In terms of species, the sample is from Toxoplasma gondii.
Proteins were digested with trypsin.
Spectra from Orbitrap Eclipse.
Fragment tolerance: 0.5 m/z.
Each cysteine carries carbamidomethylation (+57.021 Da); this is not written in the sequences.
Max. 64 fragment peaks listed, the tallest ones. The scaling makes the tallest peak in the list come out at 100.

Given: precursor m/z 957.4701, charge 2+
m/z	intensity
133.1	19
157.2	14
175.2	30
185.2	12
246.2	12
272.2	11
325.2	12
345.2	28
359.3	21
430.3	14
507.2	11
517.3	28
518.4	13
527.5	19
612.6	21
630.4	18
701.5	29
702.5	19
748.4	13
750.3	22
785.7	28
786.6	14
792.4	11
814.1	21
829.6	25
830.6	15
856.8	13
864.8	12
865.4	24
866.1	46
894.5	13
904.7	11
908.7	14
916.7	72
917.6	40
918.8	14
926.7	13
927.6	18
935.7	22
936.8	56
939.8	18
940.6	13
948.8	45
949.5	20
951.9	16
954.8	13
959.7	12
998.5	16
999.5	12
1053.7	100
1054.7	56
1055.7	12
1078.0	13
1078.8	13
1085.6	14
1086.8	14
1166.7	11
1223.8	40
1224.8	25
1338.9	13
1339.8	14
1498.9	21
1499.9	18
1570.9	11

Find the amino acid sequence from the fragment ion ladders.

The precursor ion at m/z 957.4701 carries charge 2+, so its neutral mass is 1912.926 Da.

The y ions, taken from the C-terminus, build up from water plus a proton (19.018):
y1 175.2: +156.2 = R
y2 246.2: +71.0 = A
y3 359.3: +113.1 = L/I
y4 430.3: +71.0 = A
y5 517.3: +87.0 = S
y6 630.4: +113.1 = L/I
y7 701.5: +71.1 = A
y8 829.6: +128.1 = K/Q
y9 916.7: +87.1 = S
y10 1053.7: +137.0 = H
y11 1166.7: +113.0 = L/I
y12 1223.8: +57.1 = G
y13 1338.9: +115.1 = D
y14 1498.9: +160.0 = C(+57.02)
Final y -> MH+: 415.0 = a gap that this step does not resolve

From the N-terminus, the b series, with one proton (1.007) as its origin:
b2 185.2: +184.2 = maybe A + L/I, or P + S; order not shown
b3 345.2: +160.0 = C(+57.02)
b? 748.4: +403.2 = a gap that this step does not resolve
b? 998.5: +250.1 = maybe H + L/I, or S + Y; order not shown
b? 1085.6: +87.1 = S

Given the precursor mass, the b ion at 345.2 and the y ion at 1498.9 break bonds that are 70.8 apart: A

Partial sequence: [184.2 Da]CACDGLHS(K/Q)ALSALAR. I and L are not distinguished.

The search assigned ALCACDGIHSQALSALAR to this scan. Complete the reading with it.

184.2 Da is AL, whose residues add up to 184.121.
Whole peptide: calculated 1912.925 Da, measured 1912.926.

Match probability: 99%
Identified fragments: a2+ or y1-H2O+ at 157.2; y1+ at 175.2; b2+ at 185.2; y2+ at 246.2; b3+ at 345.2; y3+ at 359.3; y4+ at 430.3; y5+ at 517.3; y5+ 13C at 518.4; y10++ at 527.5; y12++ at 612.6; y6+ at 630.4; y7+ at 701.5; b7+ at 748.4; y15++ at 785.7; y8+ at 829.6; y8+ 13C at 830.6; y16++ at 865.4; y9+ at 916.7; y9+ 13C at 917.6; precursor-H2O++ at 948.8; b9+ at 998.5; b9+ 13C at 999.5; y10+ at 1053.7; y10+ 13C at 1054.7; b10+ at 1085.6; y11+ at 1166.7; y12+ at 1223.8; y12+ 13C at 1224.8; y13+ at 1338.9; y14+ at 1498.9; y14+ 13C at 1499.9